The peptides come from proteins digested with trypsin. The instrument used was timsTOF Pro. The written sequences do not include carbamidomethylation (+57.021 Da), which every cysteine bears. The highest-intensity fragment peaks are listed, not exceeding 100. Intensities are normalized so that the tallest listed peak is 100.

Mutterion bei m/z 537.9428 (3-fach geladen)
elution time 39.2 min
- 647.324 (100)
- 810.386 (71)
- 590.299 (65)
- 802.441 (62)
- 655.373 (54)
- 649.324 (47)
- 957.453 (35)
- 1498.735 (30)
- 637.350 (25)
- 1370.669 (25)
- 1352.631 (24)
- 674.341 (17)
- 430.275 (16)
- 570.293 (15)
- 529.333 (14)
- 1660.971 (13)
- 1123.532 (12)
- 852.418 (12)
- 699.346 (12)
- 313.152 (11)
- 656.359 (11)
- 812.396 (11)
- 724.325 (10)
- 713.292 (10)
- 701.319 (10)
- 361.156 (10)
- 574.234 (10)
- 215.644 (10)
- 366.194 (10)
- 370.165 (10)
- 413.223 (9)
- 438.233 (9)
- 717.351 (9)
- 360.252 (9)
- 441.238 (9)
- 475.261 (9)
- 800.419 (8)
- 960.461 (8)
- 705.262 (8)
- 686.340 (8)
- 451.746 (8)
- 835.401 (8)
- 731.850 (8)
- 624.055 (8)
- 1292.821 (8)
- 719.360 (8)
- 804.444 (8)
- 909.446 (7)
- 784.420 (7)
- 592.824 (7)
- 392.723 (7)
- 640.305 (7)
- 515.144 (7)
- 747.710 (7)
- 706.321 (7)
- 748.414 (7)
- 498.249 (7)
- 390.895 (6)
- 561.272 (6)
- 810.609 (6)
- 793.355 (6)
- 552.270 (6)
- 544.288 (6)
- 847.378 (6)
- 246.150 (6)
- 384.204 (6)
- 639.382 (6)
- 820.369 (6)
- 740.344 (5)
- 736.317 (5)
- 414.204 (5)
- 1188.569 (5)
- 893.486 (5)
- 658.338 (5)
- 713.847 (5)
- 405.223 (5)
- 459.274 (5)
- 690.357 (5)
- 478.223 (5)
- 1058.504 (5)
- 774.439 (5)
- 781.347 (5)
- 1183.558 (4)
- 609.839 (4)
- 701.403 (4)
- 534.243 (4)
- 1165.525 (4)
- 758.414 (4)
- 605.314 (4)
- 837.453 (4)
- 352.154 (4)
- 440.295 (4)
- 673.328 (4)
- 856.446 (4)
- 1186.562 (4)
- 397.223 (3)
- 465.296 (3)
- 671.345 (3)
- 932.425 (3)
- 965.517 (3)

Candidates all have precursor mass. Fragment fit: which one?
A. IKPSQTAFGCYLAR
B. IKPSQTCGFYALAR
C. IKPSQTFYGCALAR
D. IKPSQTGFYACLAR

C, sequence IKPSQTFYGCALAR. Compare the matched b and y ions: 7 for A, 9 for B, 13 for C and 8 for D.

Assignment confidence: 99%
Labelled peaks: y2 at 246.150, y4 at 430.275, y4²⁺ at 215.644, y5 at 590.299, y6 at 647.324, y7 at 810.386, y8 at 957.453, y9 at 1058.504, y10 at 1186.562, y13 at 1498.735, b6 at 655.373, b7 at 802.441, b8 at 965.517, b13²⁺ at 719.360, y7-NH3 at 793.355, y12-H2O at 1352.631, b7-H2O at 784.420, b7-H2O²⁺ at 392.723, b10-NH3 at 1165.525, internal PSQTFY at 724.325